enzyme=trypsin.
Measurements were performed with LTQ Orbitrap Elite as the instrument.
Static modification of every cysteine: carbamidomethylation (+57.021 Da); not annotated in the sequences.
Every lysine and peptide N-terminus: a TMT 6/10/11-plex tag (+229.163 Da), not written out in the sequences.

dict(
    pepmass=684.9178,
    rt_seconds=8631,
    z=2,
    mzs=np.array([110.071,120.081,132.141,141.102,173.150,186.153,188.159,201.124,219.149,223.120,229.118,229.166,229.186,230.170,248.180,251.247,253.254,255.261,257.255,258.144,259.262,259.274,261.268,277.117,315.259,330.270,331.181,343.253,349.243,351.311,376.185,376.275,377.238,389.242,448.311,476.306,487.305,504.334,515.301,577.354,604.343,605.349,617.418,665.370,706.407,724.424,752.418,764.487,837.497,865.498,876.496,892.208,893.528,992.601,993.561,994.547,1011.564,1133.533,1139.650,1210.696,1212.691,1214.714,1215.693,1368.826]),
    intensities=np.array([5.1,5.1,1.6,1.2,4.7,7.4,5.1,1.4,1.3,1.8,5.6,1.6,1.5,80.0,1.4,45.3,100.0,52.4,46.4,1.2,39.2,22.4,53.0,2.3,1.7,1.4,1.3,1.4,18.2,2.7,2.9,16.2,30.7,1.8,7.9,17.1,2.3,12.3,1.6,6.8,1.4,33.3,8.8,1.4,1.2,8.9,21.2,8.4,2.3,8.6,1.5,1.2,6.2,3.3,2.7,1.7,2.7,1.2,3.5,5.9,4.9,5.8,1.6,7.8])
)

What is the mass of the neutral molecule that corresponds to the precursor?
It comes to 1367.821 Da, via (m/z − 1.00728) × 2.

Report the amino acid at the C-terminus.
It is lysine (K).

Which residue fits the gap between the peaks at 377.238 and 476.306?
Measured gap 99.068 versus residue mass 99.068: a match to valine (V).

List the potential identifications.
FVEFLQK
Posterior probability: 99%
Other candidates: none

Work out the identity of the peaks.
230.170 = intact tag, 605.349 = b3, 377.238 = b1, 752.418 = b4, 349.243 = a1, 476.306 = b2, 376.275 = y1, 504.334 = y2, 724.424 = a4, 617.418 = y3, 865.498 = b5, 764.487 = y4, 448.311 = a2, 1368.826 = parent, 577.354 = a3, 893.528 = y5, 120.081 = imm. F, 992.601 = y6, 376.185 = int VEF, 993.561 = b6, 487.305 = y2-NH3, 876.496 = y5-NH3